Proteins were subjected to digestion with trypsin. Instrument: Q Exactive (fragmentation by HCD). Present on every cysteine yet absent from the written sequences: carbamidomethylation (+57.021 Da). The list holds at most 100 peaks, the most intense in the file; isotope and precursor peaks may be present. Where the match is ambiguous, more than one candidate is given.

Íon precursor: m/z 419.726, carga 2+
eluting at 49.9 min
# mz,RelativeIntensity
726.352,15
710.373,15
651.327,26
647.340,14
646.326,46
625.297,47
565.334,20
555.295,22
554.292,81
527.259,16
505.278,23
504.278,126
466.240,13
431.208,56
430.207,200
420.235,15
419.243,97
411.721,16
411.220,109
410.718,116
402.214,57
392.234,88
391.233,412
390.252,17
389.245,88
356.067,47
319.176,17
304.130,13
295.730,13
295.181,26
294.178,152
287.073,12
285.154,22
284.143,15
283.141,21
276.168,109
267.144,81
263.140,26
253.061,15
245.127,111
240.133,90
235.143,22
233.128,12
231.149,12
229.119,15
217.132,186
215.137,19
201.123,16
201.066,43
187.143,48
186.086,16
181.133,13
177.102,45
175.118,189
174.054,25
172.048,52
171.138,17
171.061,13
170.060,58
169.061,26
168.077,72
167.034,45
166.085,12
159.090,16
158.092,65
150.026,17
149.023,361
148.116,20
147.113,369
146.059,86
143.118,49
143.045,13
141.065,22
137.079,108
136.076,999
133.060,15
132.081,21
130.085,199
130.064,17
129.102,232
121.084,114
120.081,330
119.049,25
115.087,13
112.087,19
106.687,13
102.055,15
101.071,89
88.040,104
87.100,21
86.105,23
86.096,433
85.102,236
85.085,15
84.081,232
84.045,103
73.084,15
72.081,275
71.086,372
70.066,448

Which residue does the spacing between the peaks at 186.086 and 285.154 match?
The step is 99.068; valine (V) has residue mass 99.068 and matches it.

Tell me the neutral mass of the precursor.
First m/z − 1.00728, then × 2: 837.437 Da.

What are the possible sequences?
QGVYPFK
Estimated confidence: 99%

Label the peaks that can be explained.
imm Y (136.076) | imm P (70.066) | y3 (391.233) | y1 (147.113) | imm F (120.081) | imm V (72.081) | y1-H2O (129.102) | imm K-NH3 (84.081) | b4-H2O (430.207) | y1-NH3 (130.085) | PF-CO internal (217.132) | y2 (294.178) | p-H2O++ (410.718) | PF internal (245.127) | p-H2O++ 13C (411.220) | y2-H2O (276.168) | imm Y 13C (137.079) | imm Q-NH3 (84.045) | a1 (101.071) | y3 13C (392.234) | b3-H2O (267.144) | y4 (554.292) | b2-H2O (168.077) | a2 (158.092) | b4-H2O 13C (431.208) | VY internal (263.140) | y2 13C (295.181) | b2-NH3 (169.061) | y4 13C (555.295) | VY-CO internal (235.143) | b3 (285.154) | y1 13C (148.116) | p-H2O++ 13C2 (411.721) | b5-H2O (527.259) | b2 (186.086) | imm V 13C (73.084) | imm K-NH3 13C (85.085) | y6 (710.373)

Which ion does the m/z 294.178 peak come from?
The peak at m/z 294.178 is assigned to y2, which represents the last 2 residues (FK), charge 1+.